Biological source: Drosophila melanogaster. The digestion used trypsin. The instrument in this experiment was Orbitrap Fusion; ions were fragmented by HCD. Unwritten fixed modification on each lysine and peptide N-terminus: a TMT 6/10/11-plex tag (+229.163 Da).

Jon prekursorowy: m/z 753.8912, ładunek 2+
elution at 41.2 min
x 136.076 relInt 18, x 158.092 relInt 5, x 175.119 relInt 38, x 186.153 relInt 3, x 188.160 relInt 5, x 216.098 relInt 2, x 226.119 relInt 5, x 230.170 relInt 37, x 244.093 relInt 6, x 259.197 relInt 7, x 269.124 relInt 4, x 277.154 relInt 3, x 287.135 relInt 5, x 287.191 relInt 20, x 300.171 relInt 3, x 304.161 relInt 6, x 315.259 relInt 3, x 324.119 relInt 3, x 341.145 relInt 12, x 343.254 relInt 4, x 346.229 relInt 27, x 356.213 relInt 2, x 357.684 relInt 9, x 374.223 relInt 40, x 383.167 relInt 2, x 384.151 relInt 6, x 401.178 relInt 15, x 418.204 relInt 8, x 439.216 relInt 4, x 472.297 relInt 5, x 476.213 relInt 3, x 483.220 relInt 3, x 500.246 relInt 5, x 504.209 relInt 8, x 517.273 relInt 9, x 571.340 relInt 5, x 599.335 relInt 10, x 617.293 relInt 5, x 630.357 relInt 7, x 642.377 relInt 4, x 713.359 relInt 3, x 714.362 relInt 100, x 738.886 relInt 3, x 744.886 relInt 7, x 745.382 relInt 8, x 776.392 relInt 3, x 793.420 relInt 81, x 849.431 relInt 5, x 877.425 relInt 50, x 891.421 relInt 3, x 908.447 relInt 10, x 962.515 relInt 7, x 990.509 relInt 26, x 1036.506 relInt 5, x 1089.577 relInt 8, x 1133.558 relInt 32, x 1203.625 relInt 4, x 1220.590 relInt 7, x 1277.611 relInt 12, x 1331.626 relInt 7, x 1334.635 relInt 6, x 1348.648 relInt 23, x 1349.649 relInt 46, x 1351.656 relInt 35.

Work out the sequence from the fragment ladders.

Precursor m/z 753.8912 at 2+ works out to 1505.768 Da neutral mass.

From a start of water plus a proton (19.018), the y ions read from the C-terminal end:
y1 175.119: +156.101 = R
y2 304.161: +129.042 = E
y3 418.204: +114.043 = N
y4 517.273: +99.069 = V
y5 630.357: +113.084 = L/I
y6 793.420: +163.063 = Y
y7 908.447: +115.027 = D
y8 1036.506: +128.059 = Q
y9 1133.558: +97.052 = P
y10 1220.590: +87.032 = S
What remains between the final y ion and the whole peptide (MH+)? 286.19 = G with the terminal +229.16

b series read N-terminus first; origin at a proton (1.007):
b1 287.191: +286.184 = G with the terminal +229.16
b2 374.223: +87.032 = S
b4 599.335: +225.112 = maybe P + Q; order not shown
b5 714.362: +115.027 = D
b6 877.425: +163.063 = Y
b7 990.509: +113.084 = L/I
b8 1089.577: +99.068 = V
b9 1203.625: +114.048 = N
Whole peptide (MH+, less water) minus the last b ion: 285.14 = maybe E + R, or V + W; order not shown

The peptide GSPQDYIVNER is the match, with a theoretical mass of 1505.768 Da. The masses do not tell L from I, so that choice is not read from the ladders.

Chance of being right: 99%
Assigned peaks: Y immonium (136.076), y_1-NH3 (158.092), y_1 (175.119), int QD-CO (216.098), int PQ (226.119), whole tag (230.170), int QD (244.093), a_1 (259.197), int YI (277.154), y_2-NH3 (287.135), b_1 (287.191), y_2 (304.161), int PQD (341.145), a_2 (346.229), b_2-H2O (356.213), b_2 (374.223), y_3-NH3 (401.178), y_3 (418.204), y_4-NH3 (500.246), int PQDY (504.209), y_4 (517.273), a_4 (571.340), b_4 (599.335), int PQDYI (617.293), y_5 (630.357), b_5 (714.362), p-H2O²⁺ (744.886), p-NH3²⁺ (745.382), y_6-NH3 (776.392), y_6 (793.420), a_6 (849.431), b_6 (877.425), y_7-NH3 (891.421), y_7 (908.447), a_7 (962.515), b_7 (990.509), y_8 (1036.506), b_8 (1089.577), y_9 (1133.558), b_9 (1203.625), y_10 (1220.590)